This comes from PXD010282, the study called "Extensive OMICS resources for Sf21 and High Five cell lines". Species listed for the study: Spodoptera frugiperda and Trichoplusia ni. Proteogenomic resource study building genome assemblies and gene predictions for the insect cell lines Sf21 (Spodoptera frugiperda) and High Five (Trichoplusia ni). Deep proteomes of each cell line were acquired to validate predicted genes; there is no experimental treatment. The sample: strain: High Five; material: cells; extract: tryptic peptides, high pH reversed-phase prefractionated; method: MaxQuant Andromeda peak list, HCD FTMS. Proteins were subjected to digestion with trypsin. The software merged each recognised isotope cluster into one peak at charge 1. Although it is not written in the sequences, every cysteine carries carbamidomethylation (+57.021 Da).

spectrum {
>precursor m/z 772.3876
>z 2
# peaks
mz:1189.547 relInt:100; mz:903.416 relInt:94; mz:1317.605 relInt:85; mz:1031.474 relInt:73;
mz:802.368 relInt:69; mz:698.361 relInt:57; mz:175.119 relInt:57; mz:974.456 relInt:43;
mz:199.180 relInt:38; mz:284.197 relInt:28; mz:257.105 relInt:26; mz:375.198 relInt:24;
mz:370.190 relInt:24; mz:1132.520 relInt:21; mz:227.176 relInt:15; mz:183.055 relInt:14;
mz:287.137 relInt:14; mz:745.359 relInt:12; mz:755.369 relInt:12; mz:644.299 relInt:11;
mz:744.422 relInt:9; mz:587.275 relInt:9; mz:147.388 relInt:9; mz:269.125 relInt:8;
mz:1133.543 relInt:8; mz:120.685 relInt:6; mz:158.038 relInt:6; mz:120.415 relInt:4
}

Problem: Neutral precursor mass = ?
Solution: Result 1542.761 Da; calc: (m/z − 1.00728) × 2.

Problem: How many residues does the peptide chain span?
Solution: Residues: 17.

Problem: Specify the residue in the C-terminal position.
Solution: R (arginine).

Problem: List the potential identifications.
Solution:
1. LLGAGTGATGTGPDAER - 99%

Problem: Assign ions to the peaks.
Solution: 175.119 [y1], 199.180 [a2], 227.176 [b2], 284.197 [b3], 287.137 [y2-NH3], 375.198 [y3], 587.275 [y5], 644.299 [y6], 802.368 [y8], 903.416 [y9], 974.456 [y10], 1031.474 [y11], 1132.520 [y12], 1189.547 [y13], 1317.605 [y15]

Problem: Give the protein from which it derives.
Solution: Protein mini spindles isoform X1 (LOC113499822, A0A7E5W6N2, Trichoplusia ni), residues 1649 to 1665.

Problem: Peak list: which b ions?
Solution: b2 and b3.